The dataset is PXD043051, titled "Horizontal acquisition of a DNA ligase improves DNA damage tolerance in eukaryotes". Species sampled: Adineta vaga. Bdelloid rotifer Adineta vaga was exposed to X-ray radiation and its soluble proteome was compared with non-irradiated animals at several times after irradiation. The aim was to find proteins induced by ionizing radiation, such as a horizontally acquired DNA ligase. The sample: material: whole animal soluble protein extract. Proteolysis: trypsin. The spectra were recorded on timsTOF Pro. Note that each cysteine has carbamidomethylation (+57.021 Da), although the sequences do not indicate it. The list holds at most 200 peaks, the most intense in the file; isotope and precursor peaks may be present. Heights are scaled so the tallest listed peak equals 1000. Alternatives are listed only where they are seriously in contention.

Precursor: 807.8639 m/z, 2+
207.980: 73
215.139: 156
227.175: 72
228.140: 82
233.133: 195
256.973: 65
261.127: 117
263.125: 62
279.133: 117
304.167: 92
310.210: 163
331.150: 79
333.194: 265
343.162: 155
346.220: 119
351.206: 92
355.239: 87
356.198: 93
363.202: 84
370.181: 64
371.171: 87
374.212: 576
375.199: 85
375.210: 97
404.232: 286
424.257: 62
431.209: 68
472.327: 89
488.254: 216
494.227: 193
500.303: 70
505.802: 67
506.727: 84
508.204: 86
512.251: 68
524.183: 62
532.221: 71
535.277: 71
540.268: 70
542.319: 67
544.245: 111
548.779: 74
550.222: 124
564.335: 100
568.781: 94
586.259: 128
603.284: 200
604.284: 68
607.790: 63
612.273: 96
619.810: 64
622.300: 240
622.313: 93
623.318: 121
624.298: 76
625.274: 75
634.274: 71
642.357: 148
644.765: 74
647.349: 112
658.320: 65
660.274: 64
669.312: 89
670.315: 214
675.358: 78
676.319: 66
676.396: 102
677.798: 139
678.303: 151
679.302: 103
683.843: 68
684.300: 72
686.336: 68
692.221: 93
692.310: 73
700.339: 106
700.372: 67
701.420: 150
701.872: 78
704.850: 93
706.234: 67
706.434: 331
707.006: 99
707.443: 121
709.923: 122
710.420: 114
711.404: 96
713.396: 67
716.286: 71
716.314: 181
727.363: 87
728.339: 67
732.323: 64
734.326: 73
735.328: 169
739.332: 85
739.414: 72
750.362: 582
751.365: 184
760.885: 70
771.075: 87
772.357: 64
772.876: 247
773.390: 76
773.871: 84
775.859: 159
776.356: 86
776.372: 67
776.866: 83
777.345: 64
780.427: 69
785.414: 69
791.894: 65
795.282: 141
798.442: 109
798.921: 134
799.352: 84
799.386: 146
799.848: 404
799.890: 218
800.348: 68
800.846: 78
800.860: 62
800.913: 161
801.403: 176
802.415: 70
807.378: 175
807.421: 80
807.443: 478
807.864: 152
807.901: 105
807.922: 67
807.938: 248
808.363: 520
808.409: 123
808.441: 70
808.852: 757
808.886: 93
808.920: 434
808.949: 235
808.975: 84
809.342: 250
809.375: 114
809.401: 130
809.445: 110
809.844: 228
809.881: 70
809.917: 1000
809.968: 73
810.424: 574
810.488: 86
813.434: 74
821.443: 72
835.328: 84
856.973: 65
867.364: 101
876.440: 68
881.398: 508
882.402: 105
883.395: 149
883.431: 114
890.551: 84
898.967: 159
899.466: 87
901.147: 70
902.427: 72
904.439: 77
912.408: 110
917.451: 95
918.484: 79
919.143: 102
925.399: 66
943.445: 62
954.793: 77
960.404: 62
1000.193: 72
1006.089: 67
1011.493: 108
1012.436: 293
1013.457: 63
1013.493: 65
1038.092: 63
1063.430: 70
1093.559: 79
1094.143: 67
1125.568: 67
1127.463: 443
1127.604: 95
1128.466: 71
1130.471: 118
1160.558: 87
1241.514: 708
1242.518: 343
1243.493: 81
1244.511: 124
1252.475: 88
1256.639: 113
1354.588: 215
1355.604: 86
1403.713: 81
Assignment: no reliable match